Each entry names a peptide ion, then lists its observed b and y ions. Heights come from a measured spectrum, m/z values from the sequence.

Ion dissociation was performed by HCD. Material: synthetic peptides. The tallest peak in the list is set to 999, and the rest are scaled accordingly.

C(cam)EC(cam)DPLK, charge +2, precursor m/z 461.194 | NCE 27
147.1128=390 y1
260.1969=100 y2
290.0805=390 b2
316.6573=30 y5²⁺
357.2496=999 y3
450.1112=100 b3
472.2766=140 y4
565.1381=380 b4
632.3073=749 y5
662.1909=80 b5
761.3498=250 y6
775.2750=60 b6

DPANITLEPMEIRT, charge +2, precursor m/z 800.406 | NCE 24
213.0870=110 b2
276.1666=90 y2
284.1241=200 b3
389.2507=90 y3
398.1670=480 b4
511.2511=599 b5
518.2933=40 y4
612.2988=160 b6
725.3828=160 b7
740.8768=120 b13²⁺
742.8925=50 y13²⁺
746.3865=829 y6
854.4254=290 b8
875.4291=559 y7
988.5132=370 y8
1089.5609=999 y9
1202.6449=250 y10
1316.6879=190 y11
1387.7250=60 y12

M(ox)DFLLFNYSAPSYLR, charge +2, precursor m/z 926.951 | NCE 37
175.1190=140 y1
263.0696=519 b2
288.2030=30 y2
410.1380=999 b3
451.2664=30 y3
523.2221=120 b4
538.2984=20 y4
635.3511=280 y5
706.3882=130 y6
793.4203=240 y7
956.4836=200 y8
1070.5265=320 y9
1217.5950=490 y10
1330.6790=270 y11
1443.7631=80 y12
1590.8315=10 y13

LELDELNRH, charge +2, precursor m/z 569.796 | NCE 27
156.0768=999 y1
243.1339=300 b2
392.1908=30 y6²⁺
426.2208=70 y3
448.7329=240 y7²⁺
471.2449=30 b4
513.2542=130 y8²⁺
539.3049=90 y4
600.2875=30 b5
668.3475=120 y5
783.3744=220 y6
896.4584=400 y7
983.5156=180 b8
1025.5011=60 y8

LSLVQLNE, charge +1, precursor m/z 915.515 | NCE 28
201.1234=232 b2
262.1034=349 y2
314.2074=662 b3
375.1874=186 y3
413.2758=639 b4
503.2460=511 y4
541.3344=999 b5
602.3144=314 y5
654.4185=476 b6

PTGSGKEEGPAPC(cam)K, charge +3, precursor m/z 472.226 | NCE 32
147.1128=140 y1
199.1077=180 b2
238.1203=30 y4²⁺
256.1292=30 b3
286.6467=70 y5²⁺
307.1435=220 y2
315.1574=40 y6²⁺
329.1638=30 b7²⁺
343.1612=20 b4
393.6851=30 b8²⁺
404.1962=999 y3
422.1958=50 b9²⁺
475.2333=100 y4
506.2407=50 b11²⁺
508.2475=40 y9²⁺
528.2776=40 b6
536.7582=80 y10²⁺
554.7671=30 b12²⁺
572.2861=190 y5
580.2742=110 y11²⁺
608.7850=410 y12²⁺
629.3076=320 y6
659.3088=749 y13²⁺
758.3502=140 y7
786.3629=30 b8
843.3843=40 b9
887.3928=180 y8
1011.4742=50 b11
1072.5092=40 y10

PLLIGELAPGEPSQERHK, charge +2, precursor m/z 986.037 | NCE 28
147.1128=50 y1
211.1441=280 b2
324.2282=390 b3
437.3122=120 b4
440.2728=60 y3
494.3337=60 b5
623.3763=230 b6
736.4603=170 b7
767.8840=50 y14²⁺
807.4974=250 b8
824.4261=80 y15²⁺
880.9681=110 y16²⁺
881.4588=420 y7
912.9838=50 b17²⁺
1010.5014=40 y8
1090.6143=40 b11
1164.5756=999 y10
1235.6127=360 y11
1348.6968=180 y12
1477.7394=60 y13
1534.7609=280 y14
1647.8448=120 y15

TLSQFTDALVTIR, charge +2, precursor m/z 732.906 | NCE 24
175.1190=90 y1
215.1390=490 b2
288.2030=70 y2
302.1711=110 b3
389.2507=440 y3
430.2296=100 b4
488.3191=280 y4
518.2953=30 y9²⁺
577.2980=150 b5
582.3246=90 y10²⁺
601.4032=160 y5
625.8406=380 y11²⁺
672.4403=200 y6
678.3457=40 b6
682.3826=40 y12²⁺
787.4672=360 y7
793.3727=30 b7
864.4098=30 b8
888.5149=969 y8
977.4938=50 b9
1035.5834=999 y9
1076.5623=60 b10
1163.6418=200 y10
1250.6740=699 y11

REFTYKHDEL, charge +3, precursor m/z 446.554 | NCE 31
132.1019=480 y1
286.1510=579 b2
433.2194=579 b3
481.7458=240 b7²⁺
513.2303=180 y4
534.2671=420 b4
539.2593=999 b8²⁺
603.7805=350 b9²⁺
641.3253=130 y5
697.3304=310 b5
804.3887=80 y6
825.4254=589 b6

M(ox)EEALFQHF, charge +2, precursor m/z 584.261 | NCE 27
166.0863=270 y1
277.0853=789 b2
303.1452=819 y2
406.1279=699 b3
431.2037=220 y3
477.1650=410 b4
501.7211=140 b8²⁺
578.2722=999 y4
590.2490=170 b5
691.3562=639 y5
737.3174=70 b6
762.3933=989 y6
865.3760=70 b7
891.4359=989 y7
1002.4349=110 b8
1020.4785=260 y8

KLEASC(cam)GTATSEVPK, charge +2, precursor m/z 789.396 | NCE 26
244.1656=999 y2
1235.5573=143 b12
1334.6256=571 b13
1336.6050=143 y13

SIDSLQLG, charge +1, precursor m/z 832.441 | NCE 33
201.1234=904 b2
316.1503=999 b3
317.1819=203 y3
403.1823=864 b4
516.2664=310 b5
644.3250=189 b6
757.4091=135 b7